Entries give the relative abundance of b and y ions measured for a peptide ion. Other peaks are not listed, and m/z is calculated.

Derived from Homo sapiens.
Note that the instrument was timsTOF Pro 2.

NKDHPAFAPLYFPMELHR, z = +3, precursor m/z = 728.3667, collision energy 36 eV
312.178 29 y2
358.172 25 b3
391.703 49 y6 2+
425.262 44 y3
441.217 66 b8 2+
465.237 24 y7 2+
489.743 29 b9 2+
495.231 24 b4
546.285 22 b10 2+
546.768 29 y8 2+
554.305 36 y4
592.284 20 b5
627.817 38 b11 2+
651.837 34 y10 2+
663.321 21 b6
685.345 26 y5
687.355 29 y11 2+
701.351 47 b12 2+
782.398 100 y6
810.389 15 b7
844.935 34 y14 2+
881.426 27 b8
929.466 34 y7
978.479 17 b9
1091.563 20 b10
1092.530 22 y8
1205.614 11 y9
1254.627 9 b11
1302.666 15 y10
1373.703 12 y11
1401.695 18 b12

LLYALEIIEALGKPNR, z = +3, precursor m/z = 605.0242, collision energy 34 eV
286.169 7 y5 2+
386.215 50 y3
499.293 79 y9 2+
514.310 46 y4
571.331 43 y5
574.360 61 b5
676.898 96 y12 2+
684.415 36 y6
712.417 75 y13 2+
755.452 100 y7
793.949 63 y14 2+
884.495 41 y8
997.579 100 y9
1110.663 67 y10
1129.650 14 b10

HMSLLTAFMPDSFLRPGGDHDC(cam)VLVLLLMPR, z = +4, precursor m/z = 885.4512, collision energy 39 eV
629.380 9 y5
733.405 100 y12 2+
739.844 83 b13 2+
742.464 63 y6
754.392 66 b7
841.533 46 y7
901.460 61 b8
1032.500 38 b9
1254.149 64 y22 2+
1331.612 75 b12
1399.167 97 b25 2+

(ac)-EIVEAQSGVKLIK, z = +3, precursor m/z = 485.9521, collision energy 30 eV
260.197 69 y2
373.281 65 y3
542.288 63 b10 2+
584.293 76 b5
598.830 100 b11 2+
655.372 58 b12 2+
712.351 100 b6

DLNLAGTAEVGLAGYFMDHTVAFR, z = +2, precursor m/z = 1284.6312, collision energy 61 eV
343.161 69 b3
456.245 90 b4
492.293 56 y4
527.282 97 b5
584.304 67 b6
730.399 100 y6
756.389 44 b8
845.426 72 y7
885.431 46 b9
984.500 56 b10
1123.535 96 y9
1154.605 26 b12
1343.620 90 y11
1414.657 72 y12

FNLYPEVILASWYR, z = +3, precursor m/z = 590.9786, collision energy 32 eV
262.119 42 b2
375.203 75 b3
524.262 72 y3
538.266 50 b4
611.294 82 y4
617.335 84 y10 2+
682.331 98 y5
764.361 63 b6
795.415 31 y6
863.430 100 b7
908.499 61 y7
976.514 63 b8
1007.567 80 y8
1089.598 33 b9
1623.853 8 y13